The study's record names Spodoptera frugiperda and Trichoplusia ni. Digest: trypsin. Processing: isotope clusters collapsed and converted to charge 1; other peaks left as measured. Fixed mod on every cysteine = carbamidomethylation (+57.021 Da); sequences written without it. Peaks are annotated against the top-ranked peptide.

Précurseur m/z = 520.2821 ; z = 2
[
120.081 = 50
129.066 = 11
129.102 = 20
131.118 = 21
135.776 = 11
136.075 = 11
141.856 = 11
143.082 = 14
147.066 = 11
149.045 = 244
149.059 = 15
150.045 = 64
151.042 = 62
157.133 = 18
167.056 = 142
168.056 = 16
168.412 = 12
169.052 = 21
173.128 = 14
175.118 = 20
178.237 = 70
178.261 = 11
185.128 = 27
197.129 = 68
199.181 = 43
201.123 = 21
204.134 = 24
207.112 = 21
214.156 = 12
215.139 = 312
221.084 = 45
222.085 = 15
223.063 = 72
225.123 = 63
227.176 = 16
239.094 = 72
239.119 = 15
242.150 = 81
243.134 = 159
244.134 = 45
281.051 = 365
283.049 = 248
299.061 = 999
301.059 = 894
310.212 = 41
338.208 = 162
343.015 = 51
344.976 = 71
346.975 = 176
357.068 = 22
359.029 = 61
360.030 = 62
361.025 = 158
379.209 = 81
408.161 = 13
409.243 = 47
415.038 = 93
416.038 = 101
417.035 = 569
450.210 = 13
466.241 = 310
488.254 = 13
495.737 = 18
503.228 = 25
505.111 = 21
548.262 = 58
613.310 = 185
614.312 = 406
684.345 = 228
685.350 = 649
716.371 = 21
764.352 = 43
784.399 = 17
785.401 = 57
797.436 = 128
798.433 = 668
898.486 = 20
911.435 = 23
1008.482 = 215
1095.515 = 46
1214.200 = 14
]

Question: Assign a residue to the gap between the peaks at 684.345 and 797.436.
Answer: Peak-to-peak difference 113.091; matches leucine or isoleucine (L/I), residue mass 113.084.

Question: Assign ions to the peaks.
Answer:
ion	m/z
y1	175.118
y3	379.209
y4	466.241
y5	613.310
y6	684.345
y7	797.436
b2	243.134
b2-H2O	225.123
b3-H2O	338.208
b4-H2O	409.243
a2	215.139
immonium F	120.081

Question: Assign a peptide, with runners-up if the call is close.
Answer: EIIAFSGFR
Conf.: 99%

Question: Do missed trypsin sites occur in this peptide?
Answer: Count: 0.